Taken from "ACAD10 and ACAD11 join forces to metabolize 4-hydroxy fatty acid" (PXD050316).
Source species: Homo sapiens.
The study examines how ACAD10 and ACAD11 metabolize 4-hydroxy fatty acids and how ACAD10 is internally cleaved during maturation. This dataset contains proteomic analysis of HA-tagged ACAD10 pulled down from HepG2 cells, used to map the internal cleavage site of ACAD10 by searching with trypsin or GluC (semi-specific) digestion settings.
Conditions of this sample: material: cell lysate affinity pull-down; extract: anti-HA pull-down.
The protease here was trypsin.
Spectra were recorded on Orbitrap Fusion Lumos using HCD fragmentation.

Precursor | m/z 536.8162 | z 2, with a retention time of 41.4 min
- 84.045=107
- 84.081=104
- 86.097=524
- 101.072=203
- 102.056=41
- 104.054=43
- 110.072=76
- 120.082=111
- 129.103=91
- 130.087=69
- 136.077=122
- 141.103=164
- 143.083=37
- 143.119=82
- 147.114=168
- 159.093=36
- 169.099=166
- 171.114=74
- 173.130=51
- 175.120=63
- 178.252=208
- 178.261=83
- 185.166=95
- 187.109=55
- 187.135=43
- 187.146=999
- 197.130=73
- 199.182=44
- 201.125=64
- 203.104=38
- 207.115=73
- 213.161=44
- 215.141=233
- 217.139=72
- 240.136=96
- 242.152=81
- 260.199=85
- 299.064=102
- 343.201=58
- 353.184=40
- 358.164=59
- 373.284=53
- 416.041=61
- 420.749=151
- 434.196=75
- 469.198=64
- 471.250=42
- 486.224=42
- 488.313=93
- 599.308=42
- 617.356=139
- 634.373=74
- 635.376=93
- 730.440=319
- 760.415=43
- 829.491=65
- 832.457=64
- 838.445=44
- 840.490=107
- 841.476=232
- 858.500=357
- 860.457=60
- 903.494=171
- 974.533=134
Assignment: TLQLEDIIK (confidence 99%)
Formula: C48H85N11O16
Intensity explained: 59%
Bonds covered: 7 of 8
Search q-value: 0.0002
Source protein: U3 small nucleolar ribonucleoprotein protein MPP10 (MPHOSPH10, O00566)
Residues: 422-430
Organism: Homo sapiens
Neutral mass: 1071.618 Da
Order not shown by the fragments: T1-L2
Identified fragments: E-H2O immonium at 84.045, K-NH3 immonium at 84.081, L/I immonium at 86.097, Q immonium at 101.072, E immonium at 102.056, y1-H2O at 129.103, y1-NH3 at 130.087, y1 at 147.114, a2 at 187.146, b2-H2O at 197.130, b2 at 215.141, LQ internal at 242.152, y2 at 260.199, b3 at 343.201, LED internal at 358.164, y3 at 373.284, y7-H2O++ at 420.749, LEDI internal at 471.250, QLED internal at 486.224, y4 at 488.313, y5 at 617.356, y6 at 730.440, y7-H2O at 840.490, y7-NH3 at 841.476, y7 at 858.500